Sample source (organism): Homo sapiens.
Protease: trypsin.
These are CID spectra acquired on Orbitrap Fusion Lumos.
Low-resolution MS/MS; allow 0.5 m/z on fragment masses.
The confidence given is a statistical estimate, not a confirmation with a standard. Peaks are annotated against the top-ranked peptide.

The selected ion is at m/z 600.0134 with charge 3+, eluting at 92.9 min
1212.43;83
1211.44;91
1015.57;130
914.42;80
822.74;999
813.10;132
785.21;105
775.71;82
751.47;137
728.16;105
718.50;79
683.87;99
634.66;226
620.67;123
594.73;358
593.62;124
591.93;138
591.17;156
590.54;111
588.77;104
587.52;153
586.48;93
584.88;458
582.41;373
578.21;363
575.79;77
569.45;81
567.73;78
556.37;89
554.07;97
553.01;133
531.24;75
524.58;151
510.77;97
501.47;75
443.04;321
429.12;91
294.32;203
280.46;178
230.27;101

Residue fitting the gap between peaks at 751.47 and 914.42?
The distance between the peaks is 162.95, which fits the residue mass of tyrosine (Y), 163.06.

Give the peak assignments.
mz,ion
531.24,y5+
751.47,y7+ +GY
914.42,y8+ +Y
1211.44,y11+ +PAE
587.52,b1+ +[TMT6plex]-K[TMT6plex]
294.32,b1++
443.04,b4++ +PAE
524.58,b5++ +Y
553.01,b6++ +G
634.66,b7++ +Y
683.87,b8++ +V
718.50,b9-H2O++
1212.43,y11+ M+1

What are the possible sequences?
1. [TMT6plex]-K[TMT6plex]PAEYGYVSLGR - near certain, 99%

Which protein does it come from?
CCAAT/enhancer-binding protein beta (CEBPB, P17676), residues 133 to 144.

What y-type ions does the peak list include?
y5, y7, y8 and y11.

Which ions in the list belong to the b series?
b1, b4, b5, b6, b7 and b8.